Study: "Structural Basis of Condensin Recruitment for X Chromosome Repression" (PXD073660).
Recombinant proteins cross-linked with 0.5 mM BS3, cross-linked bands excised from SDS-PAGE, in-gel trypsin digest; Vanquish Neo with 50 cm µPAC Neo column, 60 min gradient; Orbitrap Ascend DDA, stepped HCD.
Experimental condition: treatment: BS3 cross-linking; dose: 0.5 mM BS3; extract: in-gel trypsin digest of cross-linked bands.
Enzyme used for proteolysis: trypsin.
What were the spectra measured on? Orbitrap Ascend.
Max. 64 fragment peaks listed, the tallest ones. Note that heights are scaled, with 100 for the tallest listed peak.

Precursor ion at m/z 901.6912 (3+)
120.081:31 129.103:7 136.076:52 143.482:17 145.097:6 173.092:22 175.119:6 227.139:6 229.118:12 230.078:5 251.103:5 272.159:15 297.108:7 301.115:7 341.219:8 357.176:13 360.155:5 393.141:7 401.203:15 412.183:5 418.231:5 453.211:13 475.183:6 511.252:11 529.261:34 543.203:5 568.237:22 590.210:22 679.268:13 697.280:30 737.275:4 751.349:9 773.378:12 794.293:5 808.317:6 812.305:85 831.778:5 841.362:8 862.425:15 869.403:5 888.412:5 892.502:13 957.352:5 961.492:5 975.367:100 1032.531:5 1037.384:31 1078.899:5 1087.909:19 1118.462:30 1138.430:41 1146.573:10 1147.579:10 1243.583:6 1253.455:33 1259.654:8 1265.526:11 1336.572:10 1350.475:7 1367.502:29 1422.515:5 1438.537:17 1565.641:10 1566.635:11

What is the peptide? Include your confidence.
TAVEQPFDDDFANDYYDEDRYD, confident

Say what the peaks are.
297.11 is y2 | 453.21 is y3 | 568.24 is y4 | 697.28 is y5 | 812.31 is y6 | 975.37 is y7 | 1138.43 is y8 | 1253.46 is y9 | 1367.50 is y10 | 1438.54 is y11 | 1087.91 is y17²⁺ | 173.09 is b2 | 272.16 is b3 | 401.20 is b4 | 529.26 is b5 | 773.38 is b7 | 888.41 is b8 | 1118.46 is b10 | 1265.53 is b11 | 1336.57 is b12 | 1565.64 is b14 | 679.27 is y5-H2O | 794.29 is y6-H2O | 957.35 is y7-H2O | 1350.48 is y10-NH3 | 1078.90 is y17-H2O²⁺ | 511.25 is b5-H2O | 145.10 is a2 | 229.12 is int(VE) | 230.08 is int(ND) | 301.12 is int(AND) | 357.18 is int(VEQ) | 360.16 is int(PFD) | 393.14 is int(NDY) | 475.18 is int(PFDD) | 590.21 is int(PFDDD) | 737.28 is int(PFDDDF) | 120.08 is imm. F | 136.08 is imm. Y | 1566.64 is b14+i

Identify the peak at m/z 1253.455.
m/z 1253.455 is y9: the last 9 residues (DYYDEDRYD), charge 1+.

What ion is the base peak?
The peak at m/z 975.367 is y7: the last 7 residues (YDEDRYD), charge 1+.

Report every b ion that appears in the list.
b2, b3, b4, b5, b7, b8, b10, b11, b12 and b14.